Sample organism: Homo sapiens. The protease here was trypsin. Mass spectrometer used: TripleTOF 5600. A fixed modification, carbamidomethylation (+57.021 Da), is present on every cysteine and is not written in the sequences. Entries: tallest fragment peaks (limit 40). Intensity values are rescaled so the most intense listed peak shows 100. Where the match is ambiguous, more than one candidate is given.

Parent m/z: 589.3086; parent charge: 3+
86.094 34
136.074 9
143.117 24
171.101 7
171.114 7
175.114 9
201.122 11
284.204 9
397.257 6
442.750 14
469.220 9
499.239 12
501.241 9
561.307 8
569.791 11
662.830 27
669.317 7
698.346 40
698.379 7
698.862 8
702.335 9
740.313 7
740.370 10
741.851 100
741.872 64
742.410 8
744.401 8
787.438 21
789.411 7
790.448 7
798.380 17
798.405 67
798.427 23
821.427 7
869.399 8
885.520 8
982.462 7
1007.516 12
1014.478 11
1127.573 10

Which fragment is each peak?
y3	469.22
y5	669.32
y7	869.40
y8	982.46
y9++	569.79
y11++	662.83
y12++	698.35
y13++	741.85
y14++	798.41
b2	171.11
b3	284.20
y14-H2O++	789.41
a2	143.12
immonium L/I	86.09
immonium Y	136.07

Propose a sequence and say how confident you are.
GIISAADRLEAAEMYR, probability 0.99

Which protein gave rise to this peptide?
Uridine 5'-monophosphate synthase (UMPS, P11172), residues 452 to 467.

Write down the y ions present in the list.
y3, y5, y7, y8, y9, y11, y12, y13 and y14.